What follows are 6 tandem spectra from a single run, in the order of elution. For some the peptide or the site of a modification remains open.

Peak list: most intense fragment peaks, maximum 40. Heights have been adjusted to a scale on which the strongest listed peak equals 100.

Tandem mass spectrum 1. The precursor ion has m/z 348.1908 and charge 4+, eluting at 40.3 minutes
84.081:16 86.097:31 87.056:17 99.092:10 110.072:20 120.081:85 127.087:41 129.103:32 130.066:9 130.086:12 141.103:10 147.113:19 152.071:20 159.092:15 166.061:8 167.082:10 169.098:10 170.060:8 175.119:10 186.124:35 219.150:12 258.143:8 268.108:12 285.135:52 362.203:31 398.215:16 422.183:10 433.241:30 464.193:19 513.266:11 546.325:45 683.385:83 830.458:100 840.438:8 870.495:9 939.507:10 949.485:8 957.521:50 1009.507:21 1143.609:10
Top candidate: none found
Precursor neutral mass: 1388.734 Da

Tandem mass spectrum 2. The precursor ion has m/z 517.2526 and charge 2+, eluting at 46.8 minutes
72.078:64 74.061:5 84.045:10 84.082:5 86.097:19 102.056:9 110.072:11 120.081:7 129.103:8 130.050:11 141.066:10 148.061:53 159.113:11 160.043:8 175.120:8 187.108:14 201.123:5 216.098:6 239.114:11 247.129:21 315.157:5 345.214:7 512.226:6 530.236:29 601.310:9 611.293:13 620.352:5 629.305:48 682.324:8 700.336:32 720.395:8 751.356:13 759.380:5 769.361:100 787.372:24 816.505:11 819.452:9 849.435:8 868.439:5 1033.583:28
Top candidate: HTFSGVASVE
Est. probability: 0.90
Molecular formula: C45H68N12O16; Matched intensity: 66%; Precursor neutral mass: 1032.491 Da; Stretches of unproven order: H1-T2, F3-G5
Peak labels: 74.061: immonium T; 84.045: immonium E-H2O; 102.056: immonium E; 110.072: immonium H; 120.081: immonium F; 130.050: y1-H2O; 148.061: y1; 159.113: internal SV-CO; 187.108: internal SV; 239.114: b2; 247.129: y2; 315.157: b6(2+); 512.226: b5-H2O; 530.236: b5; 601.310: a6; 611.293: b6-H2O; 629.305: b6; 700.336: b7; 759.380: a8; 769.361: b8-H2O; 787.372: b8; 868.439: b9-H2O

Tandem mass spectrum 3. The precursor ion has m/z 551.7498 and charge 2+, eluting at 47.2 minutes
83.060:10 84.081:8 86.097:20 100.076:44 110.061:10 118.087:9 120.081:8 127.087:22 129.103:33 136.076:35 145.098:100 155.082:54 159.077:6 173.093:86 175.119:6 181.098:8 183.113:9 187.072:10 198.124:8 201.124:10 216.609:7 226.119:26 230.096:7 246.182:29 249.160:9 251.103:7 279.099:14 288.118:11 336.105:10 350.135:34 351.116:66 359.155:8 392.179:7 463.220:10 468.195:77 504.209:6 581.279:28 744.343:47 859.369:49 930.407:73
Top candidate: unassigned
Precursor neutral mass: 1101.485 Da

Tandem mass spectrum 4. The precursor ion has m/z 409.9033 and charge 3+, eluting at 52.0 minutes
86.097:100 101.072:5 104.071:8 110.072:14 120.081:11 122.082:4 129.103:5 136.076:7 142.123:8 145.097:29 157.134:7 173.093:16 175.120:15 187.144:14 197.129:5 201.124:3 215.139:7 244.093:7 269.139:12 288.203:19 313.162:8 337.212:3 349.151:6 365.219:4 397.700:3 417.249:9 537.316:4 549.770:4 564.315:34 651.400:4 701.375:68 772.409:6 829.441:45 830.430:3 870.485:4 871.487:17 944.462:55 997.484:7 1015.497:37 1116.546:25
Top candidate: no peptide assigned
Precursor neutral mass: 1226.688 Da
Seems to contain ions of: ITADGAHFELR, 3+, precursor 410.55. Ions: 175.120: y1; 215.139: b2; 288.203: y2; 417.249: y3; 564.315: y4; 701.375: y5; 772.409: y6; 944.462: y8; 1015.497: y9; 1116.546: y10

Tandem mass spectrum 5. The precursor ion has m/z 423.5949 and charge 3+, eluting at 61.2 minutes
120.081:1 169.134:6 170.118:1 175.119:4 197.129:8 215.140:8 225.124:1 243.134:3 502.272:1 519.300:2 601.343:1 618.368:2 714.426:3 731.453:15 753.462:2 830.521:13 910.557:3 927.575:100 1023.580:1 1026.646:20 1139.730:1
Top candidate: not identified
Precursor neutral mass: 1267.763 Da

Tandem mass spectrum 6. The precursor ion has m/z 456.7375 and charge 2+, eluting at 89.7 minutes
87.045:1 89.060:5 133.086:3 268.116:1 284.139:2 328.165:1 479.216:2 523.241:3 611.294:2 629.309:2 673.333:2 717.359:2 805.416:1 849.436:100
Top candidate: no confident match
Precursor neutral mass: 911.460 Da

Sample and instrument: Sample from Homo sapiens. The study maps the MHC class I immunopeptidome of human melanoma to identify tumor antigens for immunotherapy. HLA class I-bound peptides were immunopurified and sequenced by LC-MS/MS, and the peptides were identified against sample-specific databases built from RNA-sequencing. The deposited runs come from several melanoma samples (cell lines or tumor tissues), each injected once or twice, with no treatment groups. These peptides were analyzed without prior protease digestion. Instrument of acquisition: orbitrap.